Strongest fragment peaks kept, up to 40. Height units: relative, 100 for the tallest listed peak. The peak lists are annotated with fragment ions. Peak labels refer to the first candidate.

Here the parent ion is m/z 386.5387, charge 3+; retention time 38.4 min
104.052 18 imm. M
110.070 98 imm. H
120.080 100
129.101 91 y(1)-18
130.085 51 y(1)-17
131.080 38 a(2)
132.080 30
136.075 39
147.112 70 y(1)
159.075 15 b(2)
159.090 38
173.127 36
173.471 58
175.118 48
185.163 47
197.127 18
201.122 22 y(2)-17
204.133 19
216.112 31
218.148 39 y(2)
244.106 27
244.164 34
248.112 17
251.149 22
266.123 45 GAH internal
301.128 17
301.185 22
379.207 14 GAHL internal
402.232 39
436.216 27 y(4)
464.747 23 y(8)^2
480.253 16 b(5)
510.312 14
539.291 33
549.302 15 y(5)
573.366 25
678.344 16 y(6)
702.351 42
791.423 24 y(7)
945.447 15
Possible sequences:
1) TGAHLELSMAK (99%)
Modified residues: none
Theoretical neutral mass: 1156.5910 Da
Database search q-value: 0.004
Source protein: Vigilin (ROHU_033990, A0A498LCI4)
Protein's organism: Labeo rohita
Measured neutral mass: 1156.594 Da
Residues the ladder does not order: T1-G2, S8-M9

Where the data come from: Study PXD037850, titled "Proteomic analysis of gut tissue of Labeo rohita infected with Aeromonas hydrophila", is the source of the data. Species sampled: Labeo rohita. Sample details: material: intestine tissue; treatment: vehicle (PBS injection); time: 48 hours post infection. The protease used was trypsin. Spectra were recorded on Orbitrap Fusion using HCD fragmentation.